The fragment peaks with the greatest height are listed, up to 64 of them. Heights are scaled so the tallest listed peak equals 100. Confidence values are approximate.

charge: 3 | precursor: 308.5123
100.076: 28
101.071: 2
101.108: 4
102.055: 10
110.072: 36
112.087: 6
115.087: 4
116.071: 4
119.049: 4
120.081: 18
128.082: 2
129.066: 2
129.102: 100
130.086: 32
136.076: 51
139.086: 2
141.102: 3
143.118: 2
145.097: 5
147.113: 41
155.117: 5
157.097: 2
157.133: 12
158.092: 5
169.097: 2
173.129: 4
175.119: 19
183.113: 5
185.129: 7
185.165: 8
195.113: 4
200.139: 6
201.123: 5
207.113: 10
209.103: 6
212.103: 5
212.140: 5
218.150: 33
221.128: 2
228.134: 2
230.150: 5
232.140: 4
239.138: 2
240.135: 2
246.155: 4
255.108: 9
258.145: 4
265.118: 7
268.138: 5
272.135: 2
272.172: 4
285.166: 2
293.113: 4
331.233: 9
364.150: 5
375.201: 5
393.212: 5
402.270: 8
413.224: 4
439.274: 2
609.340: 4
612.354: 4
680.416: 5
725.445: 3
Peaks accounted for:
mz,ion
147.11,y1 +K
218.15,y2 +A
331.23,y3 +L
402.27,y4 +A
230.15,b2 +TK
393.21,b3 +Y
129.10,y1-H2O
130.09,y1-NH3
200.14,y2-H2O
201.12,y2-NH3
212.14,b2-H2O
375.20,b3-H2O
364.15,internal-YEA
101.11,immonium K
102.06,immonium E
136.08,immonium Y
Peptide call: TKYEALAK [secure, 99%]
Mods: none
Precursor error: +2.9 ppm
Matched intensity: 53%
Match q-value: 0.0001
Source protein: Cytoskeleton assembly control protein Sla2 (eat-2, Q7SDY1)
Species: Neurospora crassa

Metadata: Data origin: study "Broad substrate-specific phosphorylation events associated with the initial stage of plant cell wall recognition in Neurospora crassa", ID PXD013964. In terms of species, the sample is from Neurospora crassa. Conditions of this sample: strain: FGSC 2489; genotype: wild type; medium: Vogel's salts, pre-grown on 2% sucrose; treatment: glucomannodextrins; dose: 2 mM; time: 2 minute. Proteolysis was carried out with trypsin. Instrument = Q Exactive.